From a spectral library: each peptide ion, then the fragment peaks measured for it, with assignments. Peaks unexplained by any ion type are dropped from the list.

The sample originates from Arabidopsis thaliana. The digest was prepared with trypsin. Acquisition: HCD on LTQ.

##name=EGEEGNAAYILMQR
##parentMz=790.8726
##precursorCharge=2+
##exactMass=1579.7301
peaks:
(101.071,148) imm. Q
(102.055,431) a1
(104.053,250) imm. M
(136.075,343) imm. Y
(159.075,169) a2
(169.061,293) b2-H2O
(175.119,999) y1
(187.071,340) b2
(241.082,264) internal EE-H2O
(259.090,147) internal EE
(298.103,494) b3-H2O
(303.178,286) y2
(316.114,309) b3
(434.218,488) y3
(547.303,760) y4
(660.388,602) y5
(669.245,392) b7-H2O
(670.235,145) b7-NH3
(823.448,832) y6
(894.486,944) y7
(965.522,619) y8
(1079.565,222) y9
(1136.590,490) y10
(1265.626,185) y11
$$$$
Confidence: firm, 99%

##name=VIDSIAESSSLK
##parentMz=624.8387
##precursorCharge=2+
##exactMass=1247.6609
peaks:
(129.102,160) y1-H2O
(130.086,95) y1-NH3
(147.113,165) y1
(185.164,999) a2
(213.159,430) b2
(328.186,85) b3
(347.228,54) y3
(397.205,110) b4-H2O
(415.217,77) b4
(521.293,107) y5
(650.335,99) y6
(721.371,340) y7
(921.488,122) y9
(1018.503,43) y10-H2O
(1036.513,481) y10
$$$$
Confidence: firm, 99%

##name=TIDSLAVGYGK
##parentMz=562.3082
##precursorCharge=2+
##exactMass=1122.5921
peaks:
(129.102,190) y1-H2O
(130.086,90) y1-NH3
(136.076,132) imm. Y
(147.113,192) y1
(187.144,999) a2
(197.128,72) b2-H2O
(204.134,82) y2
(215.139,168) b2
(228.134,58) internal AVG
(298.138,41) internal IDS-H2O
(312.153,39) b3-H2O
(316.149,34) internal IDS
(330.167,40) b3
(367.197,59) y3
(387.189,55) internal DSLA
(424.218,156) y4
(523.289,91) y5
(594.324,88) y6
(794.440,57) y8
(909.464,245) y9
$$$$
Confidence: good, 90%

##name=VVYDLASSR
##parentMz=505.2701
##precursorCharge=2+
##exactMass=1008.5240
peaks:
(136.076,674) imm. Y
(171.149,915) a2
(175.119,313) y1
(199.144,353) b2
(349.184,147) y3
(420.219,167) y4
(533.304,410) y5
(648.325,279) y6
(811.397,999) y7
(910.455,158) y8
$$$$
Confidence: firm, 99%

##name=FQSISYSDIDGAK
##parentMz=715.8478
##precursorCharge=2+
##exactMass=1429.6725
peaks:
(101.071,93) imm. Q
(120.081,999) imm. F
(129.102,203) y1-H2O
(136.076,286) imm. Y
(147.113,154) y1
(201.123,108) y2-NH3
(259.108,174) b2-NH3
(275.171,163) y3
(276.134,495) b2
(345.155,224) b3-H2O
(363.166,165) b3
(390.198,115) y4
(503.284,77) y5
(705.341,115) y7
(868.402,128) y8
(955.436,291) y9
(1068.522,104) y10
(1155.553,354) y11
$$$$
Confidence: good, 90%